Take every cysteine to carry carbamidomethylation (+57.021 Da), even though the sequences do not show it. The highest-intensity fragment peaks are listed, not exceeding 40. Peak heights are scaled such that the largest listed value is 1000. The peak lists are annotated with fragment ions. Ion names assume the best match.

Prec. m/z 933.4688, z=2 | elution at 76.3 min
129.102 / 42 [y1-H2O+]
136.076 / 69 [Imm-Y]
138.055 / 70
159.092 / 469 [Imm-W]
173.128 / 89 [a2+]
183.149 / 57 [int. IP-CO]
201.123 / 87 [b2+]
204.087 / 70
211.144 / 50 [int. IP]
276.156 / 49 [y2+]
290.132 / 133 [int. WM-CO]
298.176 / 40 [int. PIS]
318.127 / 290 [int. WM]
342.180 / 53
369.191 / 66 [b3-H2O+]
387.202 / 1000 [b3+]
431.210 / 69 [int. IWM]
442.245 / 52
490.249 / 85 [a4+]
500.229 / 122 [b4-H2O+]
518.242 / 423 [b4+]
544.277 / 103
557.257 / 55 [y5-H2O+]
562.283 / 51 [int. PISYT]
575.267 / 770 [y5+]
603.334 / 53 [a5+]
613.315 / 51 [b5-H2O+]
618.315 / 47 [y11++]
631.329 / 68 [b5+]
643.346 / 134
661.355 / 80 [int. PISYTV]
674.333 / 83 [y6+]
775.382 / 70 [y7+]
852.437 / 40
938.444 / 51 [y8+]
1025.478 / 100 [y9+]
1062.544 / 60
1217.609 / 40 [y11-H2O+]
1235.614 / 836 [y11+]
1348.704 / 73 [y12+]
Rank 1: SIWMIPISYTVPSDEK
Confidence: 0.99
Mods: none
Formula: C86H132N18O26S
Precursor error: -2.7 ppm
Bonds covered: 10 of 15
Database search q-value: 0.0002
Source protein: Aminopeptidase (PSYICH_LOCUS12118, A0A9P0D8E9)
Organism: Psylliodes chrysocephalus
Measured neutral mass: 1864.923 Da

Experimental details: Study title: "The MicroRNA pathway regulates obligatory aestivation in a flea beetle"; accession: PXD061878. The sample originates from Psylliodes chrysocephalus. Recorded for this sample: material: whole body, adult females (pool of 4). Cleaved with trypsin. Precursors were fragmented using HCD; instrument: Q Exactive.